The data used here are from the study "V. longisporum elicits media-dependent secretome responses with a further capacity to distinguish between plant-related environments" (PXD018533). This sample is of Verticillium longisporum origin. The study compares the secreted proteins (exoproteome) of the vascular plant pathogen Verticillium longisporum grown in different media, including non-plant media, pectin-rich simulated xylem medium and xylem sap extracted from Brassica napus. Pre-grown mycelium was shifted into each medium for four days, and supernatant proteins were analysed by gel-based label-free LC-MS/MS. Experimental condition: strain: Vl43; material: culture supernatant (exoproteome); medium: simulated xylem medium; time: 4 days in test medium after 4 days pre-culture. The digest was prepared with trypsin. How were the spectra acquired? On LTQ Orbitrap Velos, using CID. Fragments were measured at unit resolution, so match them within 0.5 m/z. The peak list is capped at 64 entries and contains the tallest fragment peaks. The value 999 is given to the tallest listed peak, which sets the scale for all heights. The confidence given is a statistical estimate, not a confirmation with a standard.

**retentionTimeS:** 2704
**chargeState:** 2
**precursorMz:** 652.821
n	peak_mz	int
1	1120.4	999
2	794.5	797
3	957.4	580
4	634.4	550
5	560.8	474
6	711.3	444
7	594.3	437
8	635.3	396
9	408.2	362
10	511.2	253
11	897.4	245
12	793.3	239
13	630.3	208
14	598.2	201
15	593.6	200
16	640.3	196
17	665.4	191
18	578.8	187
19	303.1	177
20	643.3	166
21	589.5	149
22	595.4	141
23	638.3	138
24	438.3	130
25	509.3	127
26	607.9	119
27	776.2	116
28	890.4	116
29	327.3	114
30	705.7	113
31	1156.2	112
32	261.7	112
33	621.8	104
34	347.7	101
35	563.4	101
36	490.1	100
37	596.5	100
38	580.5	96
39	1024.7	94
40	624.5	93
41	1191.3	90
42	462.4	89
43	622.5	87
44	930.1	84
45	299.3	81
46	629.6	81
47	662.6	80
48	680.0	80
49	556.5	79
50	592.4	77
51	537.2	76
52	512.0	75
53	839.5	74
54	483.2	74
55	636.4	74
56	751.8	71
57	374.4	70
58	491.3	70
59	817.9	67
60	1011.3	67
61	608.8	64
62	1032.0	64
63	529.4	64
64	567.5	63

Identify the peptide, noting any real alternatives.
  IAYYEAWNFK - almost certain

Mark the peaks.
| m/z | ion |
|---|---|
| 408.2 | y3 |
| 483.2 | a4 |
| 511.2 | b4 |
| 560.8 | y8^2 |
| 594.3 | y4 |
| 595.4 | y4 isotope |
| 640.3 | b5 |
| 665.4 | y5 |
| 711.3 | b6 |
| 794.5 | y6 |
| 897.4 | b7 |
| 957.4 | y7 |
| 1120.4 | y8 |

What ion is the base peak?
It is y8 at m/z 1120.4: the last 8 residues (YYEAWNFK), charge 1+.

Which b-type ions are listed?
b4, b5, b6 and b7.

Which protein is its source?
chitinase (BN1708_014869, A0A0G4M047), residues 543 to 552 (shared; other genes: 4).